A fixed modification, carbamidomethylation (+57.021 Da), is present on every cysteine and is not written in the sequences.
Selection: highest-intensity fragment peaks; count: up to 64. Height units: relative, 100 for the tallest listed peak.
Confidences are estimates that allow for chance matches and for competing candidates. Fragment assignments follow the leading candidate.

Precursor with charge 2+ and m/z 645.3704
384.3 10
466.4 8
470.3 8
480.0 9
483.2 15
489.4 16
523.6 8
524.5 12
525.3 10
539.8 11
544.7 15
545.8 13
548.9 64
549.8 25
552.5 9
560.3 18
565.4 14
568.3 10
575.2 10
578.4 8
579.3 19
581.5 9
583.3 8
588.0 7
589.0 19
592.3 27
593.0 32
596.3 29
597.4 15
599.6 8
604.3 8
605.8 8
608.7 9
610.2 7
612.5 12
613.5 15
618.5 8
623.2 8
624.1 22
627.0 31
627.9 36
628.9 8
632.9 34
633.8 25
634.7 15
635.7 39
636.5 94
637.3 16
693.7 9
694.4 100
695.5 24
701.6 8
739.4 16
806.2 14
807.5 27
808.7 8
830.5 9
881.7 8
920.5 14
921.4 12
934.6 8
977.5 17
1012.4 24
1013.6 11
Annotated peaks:
y6	694.4
y7 +L	807.5
y8 +L	920.5
b6	483.2
b9 +LPH	830.5
b7-H2O	578.4
precursor-H2O 2+	636.5
y6 M+1	695.5
Peptide: VAAGALLPHDVAR (prob. 0.98)
Modified residues: none
Theoretical neutral mass: 1288.7252 Da
Mass error: +0.8 ppm
Matched intensity: 25%
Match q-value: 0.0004
Protein match: Uncharacterized protein (KP509_02G069000, A0A8T2V6X2)
Protein's organism: Ceratopteris richardii
Measured neutral mass: 1288.726 Da
Residues the ladder does not order: V1-A5, P8-H9, D10-R13

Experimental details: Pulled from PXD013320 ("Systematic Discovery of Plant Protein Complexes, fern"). The specimen is from Ceratopteris richardii. The sample: run type: fraction series; material: frond extract; extract: native extract, size exclusion chromatography. Protease used: trypsin. The experiment used Orbitrap Fusion as its mass spectrometer. Fragment tolerance: 0.5 m/z.